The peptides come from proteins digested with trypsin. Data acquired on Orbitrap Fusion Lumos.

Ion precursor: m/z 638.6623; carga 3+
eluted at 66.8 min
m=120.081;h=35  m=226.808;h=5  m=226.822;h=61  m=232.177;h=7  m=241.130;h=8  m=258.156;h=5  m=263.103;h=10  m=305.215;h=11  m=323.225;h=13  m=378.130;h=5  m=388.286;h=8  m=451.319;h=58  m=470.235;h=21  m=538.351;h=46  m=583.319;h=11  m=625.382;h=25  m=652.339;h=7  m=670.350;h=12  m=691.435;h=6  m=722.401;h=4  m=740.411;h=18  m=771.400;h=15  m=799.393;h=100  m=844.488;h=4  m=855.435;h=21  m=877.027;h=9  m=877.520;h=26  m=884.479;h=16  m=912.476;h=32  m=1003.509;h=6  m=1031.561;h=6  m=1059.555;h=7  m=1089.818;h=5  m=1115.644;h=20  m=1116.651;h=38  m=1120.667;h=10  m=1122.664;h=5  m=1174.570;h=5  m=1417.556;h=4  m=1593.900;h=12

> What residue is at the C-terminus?
Lysine, written K.

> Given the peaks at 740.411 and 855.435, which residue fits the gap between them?
A difference of 115.024 is observed; it matches aspartate (D), residue mass 115.027.

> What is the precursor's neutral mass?
1912.965 Da, calculated as (m/z − 1.00728) × 3.

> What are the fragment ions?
[(120.081, "Imm-F"), (241.130, "b2-NH3"), (258.156, "b2"), (263.103, "internal-FD"), (305.215, "whole tag"), (378.130, "internal-FDD"), (451.319, "y1"), (470.235, "b4"), (538.351, "y2"), (583.319, "b5"), (625.382, "y3"), (652.339, "b6-H2O"), (670.350, "b6"), (722.401, "y4-H2O"), (740.411, "y4"), (771.400, "a7"), (799.393, "b7"), (855.435, "y5"), (884.479, "a8"), (912.476, "b8"), (1059.555, "b9"), (1174.570, "b10")]

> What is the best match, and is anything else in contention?
TRPDLSEIFDDSSK(tmtpro) - firm, 99%